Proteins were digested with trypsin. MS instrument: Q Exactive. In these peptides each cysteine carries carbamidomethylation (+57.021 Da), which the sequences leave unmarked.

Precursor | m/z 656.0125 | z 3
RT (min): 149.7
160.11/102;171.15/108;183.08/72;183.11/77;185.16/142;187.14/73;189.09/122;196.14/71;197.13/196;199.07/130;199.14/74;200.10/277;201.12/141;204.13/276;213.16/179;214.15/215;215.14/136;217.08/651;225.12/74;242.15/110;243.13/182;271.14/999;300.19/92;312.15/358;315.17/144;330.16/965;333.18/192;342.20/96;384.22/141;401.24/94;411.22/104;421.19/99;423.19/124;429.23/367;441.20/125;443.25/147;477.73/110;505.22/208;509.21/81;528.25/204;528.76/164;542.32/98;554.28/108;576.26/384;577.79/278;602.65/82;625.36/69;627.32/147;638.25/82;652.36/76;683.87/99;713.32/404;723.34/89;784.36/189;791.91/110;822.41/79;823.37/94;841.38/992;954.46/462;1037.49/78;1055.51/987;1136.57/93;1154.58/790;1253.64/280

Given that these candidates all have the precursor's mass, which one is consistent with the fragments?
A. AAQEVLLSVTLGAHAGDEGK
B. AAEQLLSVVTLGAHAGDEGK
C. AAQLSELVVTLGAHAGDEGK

Pick C, AAQLSELVVTLGAHAGDEGK. Matched b and y ions by option: 15 for A, 16 for B and 19 for C.

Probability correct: 98%
Labelled peaks: 204.13 (y2), 333.18 (y3), 505.22 (y5), 576.26 (y6), 713.32 (y7), 784.36 (y8), 841.38 (y9), 421.19 (y9^2), 954.46 (y10), 477.73 (y10^2), 1055.51 (y11), 1154.58 (y12), 577.79 (y12^2), 1253.64 (y13), 627.32 (y13^2), 683.87 (y14^2), 791.91 (y16^2), 271.14 (b3), 384.22 (b4), 315.17 (y3-18), 823.37 (y9-18), 1037.49 (y11-18), 1136.57 (y12-18), 171.15 (int VV-28), 183.11 (int LS-18), 185.16 (int LV-28), 187.14 (int TL-28), 189.09 (int SE-28), 197.13 (int TL-18), 199.07 (int SE-18), 199.14 (int VV), 200.10 (int AQ), 201.12 (int LS), 213.16 (int LV), 214.15 (int QL-28), 215.14 (int TL), 217.08 (int SE), 225.12 (int EL-18), 242.15 (int QL), 243.13 (int EL), 300.19 (int VVT), 312.15 (int LSE-18), 330.16 (int LSE), 342.20 (int ELV), 429.23 (int SELV), 443.25 (int LSEL)